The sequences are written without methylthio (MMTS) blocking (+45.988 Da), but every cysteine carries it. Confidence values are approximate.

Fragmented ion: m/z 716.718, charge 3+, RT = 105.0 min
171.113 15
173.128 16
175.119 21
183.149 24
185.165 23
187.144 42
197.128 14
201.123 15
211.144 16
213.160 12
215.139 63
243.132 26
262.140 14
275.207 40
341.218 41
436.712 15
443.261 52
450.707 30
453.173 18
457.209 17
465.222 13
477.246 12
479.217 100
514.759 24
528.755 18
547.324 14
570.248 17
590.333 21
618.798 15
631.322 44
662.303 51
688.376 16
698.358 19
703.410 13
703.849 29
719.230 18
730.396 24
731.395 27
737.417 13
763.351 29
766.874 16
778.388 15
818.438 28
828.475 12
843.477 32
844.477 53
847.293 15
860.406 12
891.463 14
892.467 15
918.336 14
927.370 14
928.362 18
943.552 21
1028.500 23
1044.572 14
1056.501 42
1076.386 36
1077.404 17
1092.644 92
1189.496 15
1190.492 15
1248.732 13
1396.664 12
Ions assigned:
  275.21 y2
  1092.64 y9
  1248.73 y11
  662.30 b5
  763.35 b6
  450.71 b7++
  479.22 b8++
  1056.50 b9
  528.76 b9++
  766.87 b13++
  1028.50 a9
  477.25 int(PIEH)
  590.33 int(PIEHI)
  703.41 int(PIEHII)
Suggested sequence: RFGWDTHGVPIEHIIDKK, 90%
Modified residues: none
Bonds covered: 7 of 17
Taxon: Saccharomyces cerevisiae
Neutral mass: 2147.132 Da
Order not fixed by the main ion series: R1-D5, P10-H13, I14-D16

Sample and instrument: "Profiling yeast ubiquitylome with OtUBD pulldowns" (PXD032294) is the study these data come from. Species: Saccharomyces cerevisiae. Recorded for this sample: material: whole cell lysate, affinity pulldown eluate; medium: YPD; time: mid-exponential phase. The digestion used trypsin. Mass spectrometer used: Q Exactive.